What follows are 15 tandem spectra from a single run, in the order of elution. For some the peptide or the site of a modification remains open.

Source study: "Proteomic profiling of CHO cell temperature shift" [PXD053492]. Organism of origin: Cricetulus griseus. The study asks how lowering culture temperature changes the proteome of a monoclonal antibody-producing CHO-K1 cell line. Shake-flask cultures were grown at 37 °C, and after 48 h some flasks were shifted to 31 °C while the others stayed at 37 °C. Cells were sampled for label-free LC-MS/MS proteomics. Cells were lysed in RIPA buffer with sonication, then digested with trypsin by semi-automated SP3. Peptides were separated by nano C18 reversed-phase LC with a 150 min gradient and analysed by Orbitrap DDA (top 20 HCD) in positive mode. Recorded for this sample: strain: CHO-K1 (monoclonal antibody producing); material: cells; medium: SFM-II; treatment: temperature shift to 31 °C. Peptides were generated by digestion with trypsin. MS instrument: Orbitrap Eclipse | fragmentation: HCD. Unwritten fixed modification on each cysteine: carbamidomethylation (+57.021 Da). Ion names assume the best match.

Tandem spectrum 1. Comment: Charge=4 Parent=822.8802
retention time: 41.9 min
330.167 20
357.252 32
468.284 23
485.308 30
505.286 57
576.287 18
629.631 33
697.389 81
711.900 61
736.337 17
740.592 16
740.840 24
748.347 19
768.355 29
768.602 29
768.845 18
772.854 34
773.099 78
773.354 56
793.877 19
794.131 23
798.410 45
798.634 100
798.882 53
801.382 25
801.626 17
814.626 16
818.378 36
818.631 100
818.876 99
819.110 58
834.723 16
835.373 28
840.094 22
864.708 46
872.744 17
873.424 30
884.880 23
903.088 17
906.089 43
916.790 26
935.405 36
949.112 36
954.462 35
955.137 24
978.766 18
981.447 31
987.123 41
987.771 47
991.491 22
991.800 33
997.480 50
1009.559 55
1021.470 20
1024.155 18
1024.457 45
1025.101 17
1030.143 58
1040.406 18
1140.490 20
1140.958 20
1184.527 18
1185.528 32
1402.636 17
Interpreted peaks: y3+ +PLK (357.252); y4+ +Q (485.308); y6+ +PD (697.389); y9+ +PSK (1009.559); y9++ (505.286); y13++ (711.900); y15+++ +HS[Phospho] (576.287); y16+++ +C (629.631); y21+++ (834.723); y23+++ +TL (906.089); y24+++ +E (949.112); y25+++ +N (987.123); y25++++ (740.592); y26+++ +E (1030.143); y26++++ (772.854); b3+ +SLE (330.167); b12+ (1402.636); b19++ (1140.490); b22+++ +PSK (864.708); b24+++ +PD (935.405); y4-NH3+ (468.284); y20-H2O++ (1185.528); b15-H3PO4++ (884.880); p-H2O++++ (818.378); p-NH3++++ (818.631); y25++++ 13C (740.840); y26++++ 13C (773.099); y26++++ 13C2 (773.354); p-NH3++++ 13C (818.876)
Sequence: SLENETLNKEEDCHS[Phospho]PTSKPSKPDQPLK (confidence 70%)

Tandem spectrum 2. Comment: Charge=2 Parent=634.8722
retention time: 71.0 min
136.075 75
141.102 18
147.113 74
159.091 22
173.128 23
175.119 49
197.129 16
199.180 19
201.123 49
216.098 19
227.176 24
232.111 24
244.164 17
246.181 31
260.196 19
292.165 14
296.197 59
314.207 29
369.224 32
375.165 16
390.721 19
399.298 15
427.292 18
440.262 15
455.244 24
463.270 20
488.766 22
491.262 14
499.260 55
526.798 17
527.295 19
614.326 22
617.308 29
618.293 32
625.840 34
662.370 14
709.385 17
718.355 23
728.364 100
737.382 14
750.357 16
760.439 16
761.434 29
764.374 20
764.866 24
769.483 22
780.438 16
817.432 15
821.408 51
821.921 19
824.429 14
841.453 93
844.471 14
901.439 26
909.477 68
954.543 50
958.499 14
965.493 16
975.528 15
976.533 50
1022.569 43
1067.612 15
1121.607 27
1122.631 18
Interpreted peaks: y1+ +R (175.119); y3+ +PP (369.224); y4+ +A (440.262); y5+ +S (527.295); y6+ +S (614.326); y7+ +N (728.364); y8+ +I (841.453); y9+ +I (954.543); y10+ +I (1067.612); b2+ +IS (201.123); b3+ +I (314.207); b4+ +I (427.292); y8-NH3+ (824.429); b3-H2O+ (296.197); a2+ (173.128); a4+ (399.298)
Sequence: ISIIINSSAPPR isolated at M+1 (confidence 99%)
Bonds covered: 9 of 11

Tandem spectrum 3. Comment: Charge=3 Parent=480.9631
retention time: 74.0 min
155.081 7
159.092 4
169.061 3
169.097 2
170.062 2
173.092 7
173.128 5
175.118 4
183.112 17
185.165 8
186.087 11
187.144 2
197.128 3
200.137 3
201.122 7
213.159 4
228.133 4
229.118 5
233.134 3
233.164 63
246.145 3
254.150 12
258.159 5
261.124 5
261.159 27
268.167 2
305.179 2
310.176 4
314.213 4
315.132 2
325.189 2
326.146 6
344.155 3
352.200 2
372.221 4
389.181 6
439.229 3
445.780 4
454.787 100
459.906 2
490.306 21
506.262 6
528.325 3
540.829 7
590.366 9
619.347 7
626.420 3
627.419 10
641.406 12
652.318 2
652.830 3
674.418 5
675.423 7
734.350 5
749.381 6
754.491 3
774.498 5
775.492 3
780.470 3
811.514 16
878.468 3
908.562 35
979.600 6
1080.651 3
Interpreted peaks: y4+ (372.221); y5+ +R (528.325); y6+ +I (641.406); y7+ +I (754.491); y8+ +G (811.514); y9+ +P (908.562); y9++ (454.787); y10+ +A (979.600); y10++ (490.306); y11+ +T (1080.651); y11++ (540.829); y12++ +V (590.366); b2+ +FL (261.159); y2-H2O+ (200.137); y2-NH3+ (201.122); a2+ (233.164); internal PG (155.081); internal AP (169.097); internal TA (173.092); internal LV-CO (185.165); internal LV (213.159); internal PGI (268.167)
Sequence: FLVTAPGIIRPGAK isolated at M+1 (confidence 99%)
Bonds covered: 9 of 13

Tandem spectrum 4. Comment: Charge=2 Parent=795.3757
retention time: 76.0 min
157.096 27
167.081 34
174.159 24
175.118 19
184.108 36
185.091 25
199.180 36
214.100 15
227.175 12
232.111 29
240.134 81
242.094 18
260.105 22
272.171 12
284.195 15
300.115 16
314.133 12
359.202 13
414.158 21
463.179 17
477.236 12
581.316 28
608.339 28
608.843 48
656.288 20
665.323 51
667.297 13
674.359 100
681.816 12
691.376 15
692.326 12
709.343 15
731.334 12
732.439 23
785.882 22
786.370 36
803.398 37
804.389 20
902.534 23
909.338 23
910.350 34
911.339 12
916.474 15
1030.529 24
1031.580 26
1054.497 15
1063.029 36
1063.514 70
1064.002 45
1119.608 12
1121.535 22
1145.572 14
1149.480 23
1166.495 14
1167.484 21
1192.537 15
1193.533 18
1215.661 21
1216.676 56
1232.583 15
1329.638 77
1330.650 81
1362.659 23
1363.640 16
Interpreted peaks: y1+ +R (175.118); y2+ +P (272.171); y3+ +S (359.202); y6+ +PAF (674.359); y7+ +E (803.398); y9+ +NL (1030.529); y11+ +SD (1232.583); y12+ +P (1329.638); y12++ (665.323); b2+ +QM (260.105); b2-H2O+ (242.094); a2+ (232.111); internal PSDN (414.158); internal PSDNLE (656.288); y12+ 13C (1330.650)
Sequence: QMPSDNLEPAFSPR isolated at M+1 (confidence 99%)
Bonds covered: 8 of 13

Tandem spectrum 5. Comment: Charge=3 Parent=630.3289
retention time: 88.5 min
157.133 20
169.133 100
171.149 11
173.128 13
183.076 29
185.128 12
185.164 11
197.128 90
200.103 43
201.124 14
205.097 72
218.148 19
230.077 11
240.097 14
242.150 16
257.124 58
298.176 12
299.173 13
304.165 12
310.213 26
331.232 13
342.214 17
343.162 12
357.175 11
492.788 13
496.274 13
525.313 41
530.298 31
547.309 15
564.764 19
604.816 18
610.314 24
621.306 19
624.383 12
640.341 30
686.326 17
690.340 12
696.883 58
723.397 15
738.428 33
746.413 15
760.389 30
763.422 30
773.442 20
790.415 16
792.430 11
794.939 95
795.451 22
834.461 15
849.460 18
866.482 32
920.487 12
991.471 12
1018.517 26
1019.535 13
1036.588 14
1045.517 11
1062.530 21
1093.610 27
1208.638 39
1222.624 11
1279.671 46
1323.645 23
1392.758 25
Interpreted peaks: y6+ (763.422); y7+ +A (834.461); y11+ (1323.645); y13++ +PV (760.389); b2+ +AQ (200.103); b3+ +G (257.124); b2-NH3+ (183.076); b3-NH3+ (240.097)
Sequence: AQGLPVTCEVAPHHLFL (confidence 90%)
Mass error: -0.9 ppm; Bonds covered: 6 of 16; Termini: one end was not made by the enzyme

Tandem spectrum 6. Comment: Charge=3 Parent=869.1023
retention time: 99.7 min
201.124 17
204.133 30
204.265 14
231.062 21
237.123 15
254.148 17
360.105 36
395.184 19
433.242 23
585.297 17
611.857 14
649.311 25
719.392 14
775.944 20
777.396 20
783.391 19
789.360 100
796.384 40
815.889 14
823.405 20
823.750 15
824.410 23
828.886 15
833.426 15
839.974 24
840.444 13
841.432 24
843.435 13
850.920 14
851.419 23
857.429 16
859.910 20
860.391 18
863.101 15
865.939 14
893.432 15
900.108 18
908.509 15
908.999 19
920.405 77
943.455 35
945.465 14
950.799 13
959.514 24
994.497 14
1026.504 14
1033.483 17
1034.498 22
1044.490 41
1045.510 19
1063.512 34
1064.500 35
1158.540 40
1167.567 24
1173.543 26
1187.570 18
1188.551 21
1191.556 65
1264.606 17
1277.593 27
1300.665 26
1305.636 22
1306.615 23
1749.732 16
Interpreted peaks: y7+ (789.360); y7++ (395.184); y8+ +M (920.405); y9+ +I (1033.483); y11+ +GT (1191.556); y15++ (824.410); b10+ (1187.570); b11+ +L (1300.665); y2-NH3+ (201.124); y11-H2O+ (1173.543); y15-NH3++ (815.889); b14-H2O++ (777.396); p-NH3+++ (863.101)
Sequence: LKTDIEEQETLLGTIMPEEESAK isolated at M+1 (confidence 90%)
Bonds covered: 7 of 22

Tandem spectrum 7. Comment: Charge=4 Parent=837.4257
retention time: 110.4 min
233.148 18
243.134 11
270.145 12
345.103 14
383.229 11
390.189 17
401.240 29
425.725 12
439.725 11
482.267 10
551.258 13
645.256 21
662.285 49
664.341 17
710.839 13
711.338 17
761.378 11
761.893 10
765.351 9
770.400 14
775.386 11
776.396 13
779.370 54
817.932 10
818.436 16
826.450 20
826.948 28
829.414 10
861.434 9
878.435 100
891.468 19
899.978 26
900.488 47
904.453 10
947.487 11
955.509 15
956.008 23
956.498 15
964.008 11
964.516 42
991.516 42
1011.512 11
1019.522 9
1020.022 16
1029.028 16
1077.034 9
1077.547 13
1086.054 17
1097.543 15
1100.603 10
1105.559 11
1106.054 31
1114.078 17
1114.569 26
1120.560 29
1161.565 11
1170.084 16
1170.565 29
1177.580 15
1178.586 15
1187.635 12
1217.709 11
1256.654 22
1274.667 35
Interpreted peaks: y6+ (779.370); y6++ (390.189); y10++ (551.258); y19++ (1086.054); b8+ (891.468); b11+ +HM[Oxidation]V (1274.667); b21+++ (818.436); y6-H2O+ (761.378); y15-H2O++ (878.435); y19-H2O++ (1077.034); y19-NH3++ (1077.547); b11-H2O+ (1256.654); b12-H2O++ (664.341); b19-H2O++ (1114.078); b19-NH3++ (1114.569)
Sequence: ILLHPSTEHM[Oxidation]VAQVFRLQQAHGGETSMRR isolated at M+1 (confidence 30%)

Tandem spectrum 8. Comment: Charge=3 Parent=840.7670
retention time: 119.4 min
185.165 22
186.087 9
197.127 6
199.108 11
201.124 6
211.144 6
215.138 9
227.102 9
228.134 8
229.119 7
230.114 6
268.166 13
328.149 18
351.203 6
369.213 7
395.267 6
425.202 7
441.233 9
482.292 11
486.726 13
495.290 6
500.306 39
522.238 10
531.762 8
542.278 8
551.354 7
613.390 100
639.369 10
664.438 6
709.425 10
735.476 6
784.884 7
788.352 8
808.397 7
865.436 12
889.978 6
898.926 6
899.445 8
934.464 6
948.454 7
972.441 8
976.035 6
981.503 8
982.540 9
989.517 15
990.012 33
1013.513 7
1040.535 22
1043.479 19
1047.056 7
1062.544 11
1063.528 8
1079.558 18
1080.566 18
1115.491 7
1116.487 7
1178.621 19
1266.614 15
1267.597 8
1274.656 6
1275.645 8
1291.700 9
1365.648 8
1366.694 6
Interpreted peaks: y7+ (865.436); y9+ +TL (1079.558); y10+ +V (1178.621); y11+ +L (1291.700); y17++ (989.517); b2+ +TP (199.108); b3+ +E (328.149); b4+ +I (441.233); b5+ +T (542.278); b10+ (1115.491); y9-NH3+ (1062.544); b19-H2O++ (1040.535); y17++ 13C (990.012); y9+ 13C (1080.566); b10+ 13C (1116.487)
Sequence: TPEITPMTEDILVTLGKEEFQK isolated at M+1 (confidence 90%)
Bonds covered: 9 of 21

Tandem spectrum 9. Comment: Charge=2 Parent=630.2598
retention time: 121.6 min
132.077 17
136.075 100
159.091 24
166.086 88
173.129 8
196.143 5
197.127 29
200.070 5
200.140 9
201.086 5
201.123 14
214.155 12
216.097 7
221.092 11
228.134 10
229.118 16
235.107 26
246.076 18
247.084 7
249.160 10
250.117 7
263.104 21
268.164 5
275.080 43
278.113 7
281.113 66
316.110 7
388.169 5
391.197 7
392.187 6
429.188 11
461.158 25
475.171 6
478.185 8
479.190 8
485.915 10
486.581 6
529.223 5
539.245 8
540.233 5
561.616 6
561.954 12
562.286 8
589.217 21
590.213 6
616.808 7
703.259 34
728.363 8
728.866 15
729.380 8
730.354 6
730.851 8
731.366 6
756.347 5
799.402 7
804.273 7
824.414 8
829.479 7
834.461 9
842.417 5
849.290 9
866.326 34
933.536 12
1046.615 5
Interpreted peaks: y1+ +F (166.086); y2+ +D (281.113); b2+ +NC (275.080); b3+ +W (461.158); b4+ +Q (589.217); b5+ +N (703.259); b6+ +Y (866.326); y2-H2O+ (263.104); y4-H2O+ (539.245); b6-NH3+ (849.290); a2+ (247.084); internal LD-CO (201.123); internal LD (229.118); internal NY-CO (250.117); internal NY (278.113); internal NYL (391.197); internal WQN (429.188); internal CWQ (475.171); imm Y (136.075); imm W (159.091)
Sequence: NCWQNYLDF (confidence 99%)
Mass error: -2.1 ppm; Bonds covered: 7 of 8; Termini: one end was not made by the enzyme

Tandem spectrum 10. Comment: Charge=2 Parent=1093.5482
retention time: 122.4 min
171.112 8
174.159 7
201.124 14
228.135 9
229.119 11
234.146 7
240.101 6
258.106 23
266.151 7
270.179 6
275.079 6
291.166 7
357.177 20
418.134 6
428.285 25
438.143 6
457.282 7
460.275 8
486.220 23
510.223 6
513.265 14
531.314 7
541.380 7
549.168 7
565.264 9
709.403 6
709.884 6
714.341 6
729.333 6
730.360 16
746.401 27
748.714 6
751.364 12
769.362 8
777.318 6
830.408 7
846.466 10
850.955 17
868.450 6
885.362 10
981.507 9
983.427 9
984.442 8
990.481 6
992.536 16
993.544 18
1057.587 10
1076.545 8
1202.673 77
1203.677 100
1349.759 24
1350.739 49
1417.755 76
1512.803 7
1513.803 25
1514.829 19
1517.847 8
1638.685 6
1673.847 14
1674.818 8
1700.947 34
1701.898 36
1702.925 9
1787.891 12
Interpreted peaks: y4+ (460.275); y5+ +A (531.314); y8+ +VSQ[Deamidated] (846.466); y9+ +F (993.544); y11+ +PI (1203.677); y12+ +F (1350.739); y13+ +Y (1513.803); y14+ +C (1673.847); y15+ +N (1787.891); b2+ +LG (171.112); b3+ +V (270.179); b5+ +EN (513.265); b8+ +CYF (983.427); y7-NH3+ (730.360); internal NCY (438.143); internal PIFV (457.282)
Sequence: LGVENCYFPIFVSQ[Deamidated]AALEK (confidence 50%)

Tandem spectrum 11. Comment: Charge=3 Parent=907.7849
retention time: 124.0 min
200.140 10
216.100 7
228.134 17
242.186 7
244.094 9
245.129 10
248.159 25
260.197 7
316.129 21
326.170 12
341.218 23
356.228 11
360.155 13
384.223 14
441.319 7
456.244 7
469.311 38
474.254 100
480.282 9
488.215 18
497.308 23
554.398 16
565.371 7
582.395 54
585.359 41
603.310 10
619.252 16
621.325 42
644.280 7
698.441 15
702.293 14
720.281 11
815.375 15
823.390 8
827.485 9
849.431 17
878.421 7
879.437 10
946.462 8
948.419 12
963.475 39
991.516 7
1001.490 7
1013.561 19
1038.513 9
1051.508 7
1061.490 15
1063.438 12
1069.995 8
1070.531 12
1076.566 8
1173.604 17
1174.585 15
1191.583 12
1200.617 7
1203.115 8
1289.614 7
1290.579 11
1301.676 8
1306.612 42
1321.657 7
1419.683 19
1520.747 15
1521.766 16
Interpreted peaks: y2+ +TK (248.159); y4+ +PE (474.254); y5+ +F (621.325); y7+ +EV (849.431); y8+ +N (963.475); y9+ +L (1076.566); y10+ +D (1191.583); y11+ +D (1306.612); y12+ +I (1419.683); y13+ +T (1520.747); y18++ (1069.995); b2+ +IK (242.186); b3+ +N (356.228); b4+ +I (469.311); b5+ +I (582.395); b11+ (1301.676); y4-H2O+ (456.244); y5-H2O+ (603.310); y18-NH3++ (1061.490); b5-NH3+ (565.371); a4+ (441.319); a5+ (554.398); internal NI-CO (200.140); internal NI (228.134); internal DQ (244.094); internal PF (245.129); internal NII (341.218); internal PFD (360.155); internal PFDQ (488.215); internal PFDQM (619.252)
Sequence: IKNIIPFDQMTIDDLNEVFPETK isolated at M+1 (confidence 70%); else IKNIIPFDQ[Deamidated]MTIDDLNEVFPETK (confidence 20%)
A deamidated peptide is hard to tell from a heavier isotope of the unmodified one.
Species: Cricetulus griseus

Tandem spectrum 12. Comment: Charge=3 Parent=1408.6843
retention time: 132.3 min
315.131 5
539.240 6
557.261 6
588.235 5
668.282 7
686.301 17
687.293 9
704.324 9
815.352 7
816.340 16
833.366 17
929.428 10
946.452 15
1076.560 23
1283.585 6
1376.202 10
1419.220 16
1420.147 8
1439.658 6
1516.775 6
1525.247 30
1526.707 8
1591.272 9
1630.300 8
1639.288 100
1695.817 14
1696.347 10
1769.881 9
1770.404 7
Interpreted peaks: y9+ (1076.560); y26++ (1419.220); y28++ +PD (1525.247); y30++ +PM (1639.288); y31++ +I (1695.817); b5+ (557.261); b6+ +E (686.301); b7+ +F (833.366); b8+ +I (946.452); y13-NH3+ (1516.775); y30-H2O++ (1630.300); b5-H2O+ (539.240); b6-H2O+ (668.282); b7-H2O+ (815.352); b7-NH3+ (816.340); b8-NH3+ (929.428); internal ENA (315.131)
Sequence: ELENAEFIPMPDSPTPLSAAFSESEKDTLPYEELQGLK isolated at M+1 (confidence 60%)

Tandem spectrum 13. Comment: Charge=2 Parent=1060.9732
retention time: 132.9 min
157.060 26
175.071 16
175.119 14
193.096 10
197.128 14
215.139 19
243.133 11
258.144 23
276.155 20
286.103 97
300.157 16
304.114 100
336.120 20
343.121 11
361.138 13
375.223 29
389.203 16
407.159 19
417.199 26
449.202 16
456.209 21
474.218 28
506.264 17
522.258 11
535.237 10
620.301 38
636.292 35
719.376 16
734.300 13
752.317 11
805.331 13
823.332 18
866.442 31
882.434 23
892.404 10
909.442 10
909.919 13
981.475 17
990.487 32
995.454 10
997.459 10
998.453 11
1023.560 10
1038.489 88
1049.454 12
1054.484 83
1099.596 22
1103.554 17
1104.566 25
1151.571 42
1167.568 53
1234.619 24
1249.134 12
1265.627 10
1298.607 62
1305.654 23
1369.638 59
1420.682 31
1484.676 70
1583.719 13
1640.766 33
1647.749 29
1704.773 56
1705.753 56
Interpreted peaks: y2+ +EK (276.155); y3+ +V (375.223); y4+ +M (506.264); y5+ +N (620.301); y6+ +V (719.376); y7+ +F (866.442); y8+ +D (981.475); y9+ +G (1038.489); y10+ +L (1151.571); y11+ +M[Oxidation] (1298.607); y12+ +A (1369.638); y13+ +D (1484.676); y14+ +Y (1647.749); y15+ +G (1704.773); b2+ +SS (175.071); b3+ +E (304.114); b4+ +I (417.199); b5+ +G (474.218); b7+ +YD (752.317); y2-H2O+ (258.144); y11-CH4SO+ (1234.619); y12-CH4SO+ (1305.654); y13-CH4SO+ (1420.682); y15-CH4SO+ (1640.766); b2-H2O+ (157.060); b3-H2O+ (286.103); b5-H2O+ (456.209); b7-H2O+ (734.300); b8-H2O+ (805.331); a4+ (389.203); internal EI-CO (215.139); internal EI (243.133); internal EIG (300.157); internal GYD (336.120); internal IGYD (449.202)
Sequence: SSEIGYDAM[Oxidation]LGDFVNMVEK (confidence 95%); else SSEIGYDAMLGDFVNM[Oxidation]VEK (confidence 5%)
The doubt is over which residue is modified.
Mass error: -5.8 ppm; Bonds covered: 16 of 18; Termini: one end was not made by the enzyme

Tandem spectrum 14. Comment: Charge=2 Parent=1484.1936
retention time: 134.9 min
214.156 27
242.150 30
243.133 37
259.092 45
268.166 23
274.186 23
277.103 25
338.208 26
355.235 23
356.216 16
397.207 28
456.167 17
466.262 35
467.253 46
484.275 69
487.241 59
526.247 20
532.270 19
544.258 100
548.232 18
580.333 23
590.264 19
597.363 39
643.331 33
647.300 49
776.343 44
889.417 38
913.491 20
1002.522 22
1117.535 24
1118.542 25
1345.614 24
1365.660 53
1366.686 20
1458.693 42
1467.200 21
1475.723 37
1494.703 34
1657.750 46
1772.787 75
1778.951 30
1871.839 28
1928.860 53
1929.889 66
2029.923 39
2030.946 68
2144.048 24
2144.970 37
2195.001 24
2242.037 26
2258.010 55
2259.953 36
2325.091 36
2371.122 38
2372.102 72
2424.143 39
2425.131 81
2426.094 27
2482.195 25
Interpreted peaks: y2+ +EE (277.103); y4+ +PI (487.241); y5+ +G (544.258); y6+ +V (643.331); b12+ (1345.614); b13+ +L (1458.693); b18+ (2030.946); b20+ +YM (2325.091); b21+ +V (2424.143); y2-H2O+ (259.092); y5-H2O+ (526.247); internal LAG (242.150); internal GPI (268.166); internal QIL (355.235); internal GPIE (397.207); b21+ 13C (2425.131)
Sequence: GFQQILAGDYDHLPEQAFYMVGPIEE (confidence 90%)
Mass error: -2.4 ppm; Bonds covered: 7 of 25; Termini: one end was not made by the enzyme

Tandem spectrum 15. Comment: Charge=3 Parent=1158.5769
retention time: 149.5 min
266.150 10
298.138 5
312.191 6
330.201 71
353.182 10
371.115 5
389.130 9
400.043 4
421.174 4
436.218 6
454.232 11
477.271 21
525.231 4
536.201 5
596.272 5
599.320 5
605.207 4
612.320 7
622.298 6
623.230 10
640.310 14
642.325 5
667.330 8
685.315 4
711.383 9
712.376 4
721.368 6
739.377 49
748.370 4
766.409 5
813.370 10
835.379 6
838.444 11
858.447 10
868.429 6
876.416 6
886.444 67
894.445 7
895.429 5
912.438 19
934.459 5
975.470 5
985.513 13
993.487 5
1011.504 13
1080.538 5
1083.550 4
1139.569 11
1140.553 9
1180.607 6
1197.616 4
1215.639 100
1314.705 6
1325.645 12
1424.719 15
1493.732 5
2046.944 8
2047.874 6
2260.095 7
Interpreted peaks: y3+ +PTL (330.201); y4+ +F (477.271); y11+ (1215.639); y12+ +V (1314.705); b8+ (685.315); b9+ +Q (813.370); b10+ +V (912.438); b11+ +V (1011.504); b12+ +Q (1139.569); b13+ +W (1325.645); b14+ +V (1424.719); b20+ (2046.944); y3-H2O+ (312.191); y11-H2O+ (1197.616); b6-H2O+ (525.231); b7-H2O+ (596.272); b11-H2O+ (993.487); b15-H2O+ (1493.732); internal PPA (266.150); internal PEA (298.138); internal PPAS (353.182); internal ADSD (389.130); internal SFAD (421.174); internal PPAST (454.232); internal PPASTW (640.310); internal PASTWV (642.325)
Sequence: GSTPEAAAQVVQWVSFADSDIVPPASTWVFPTL (confidence 90%)
Mass error: -2.9 ppm; Bonds covered: 12 of 32; Termini: one end was not made by the enzyme